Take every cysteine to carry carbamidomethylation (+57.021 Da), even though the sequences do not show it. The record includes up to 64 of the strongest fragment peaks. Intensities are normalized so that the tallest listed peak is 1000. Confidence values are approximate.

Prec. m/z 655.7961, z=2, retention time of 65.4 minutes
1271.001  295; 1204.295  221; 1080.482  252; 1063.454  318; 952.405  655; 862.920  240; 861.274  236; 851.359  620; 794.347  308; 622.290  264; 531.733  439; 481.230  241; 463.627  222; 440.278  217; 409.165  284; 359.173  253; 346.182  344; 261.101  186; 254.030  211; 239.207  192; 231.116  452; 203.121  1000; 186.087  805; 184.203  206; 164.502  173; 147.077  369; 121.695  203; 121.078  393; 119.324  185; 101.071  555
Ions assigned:
| m/z | ion |
|---|---|
| 346.182 | y3 +GNR |
| 622.290 | y5 +FE |
| 794.347 | y7 +GD |
| 851.359 | y8 +G |
| 952.405 | y9 +T |
| 1080.482 | y10 +Q |
| 231.116 | b2 +MV |
| 359.173 | b3 +Q |
| 1063.454 | y10-17 |
| 531.733 | y10-18(2+) |
| 203.121 | a2 |
| 101.071 | Imm-Q |
Top candidate: MVQTGGDFEGNR (0.99)
Modified residues: none

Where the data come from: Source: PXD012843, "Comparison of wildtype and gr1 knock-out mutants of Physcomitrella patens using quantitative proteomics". This sample is of Physcomitrium patens origin. 15N metabolic labelling of protonema, mill homogenisation, SDS extraction, FASP tryptic digestion; nanoLC C18 50 cm gradient on Q Exactive Plus, positive mode, top-12 HCD data-dependent acquisition. Conditions of this sample: material: protonema; treatment: high light; time: 1 h; mixed genotypes: wild type background (plastid roGFP2 sensor line) and gr1 knockout. Digestion protease: trypsin. Tandem mass spectra were obtained by HCD.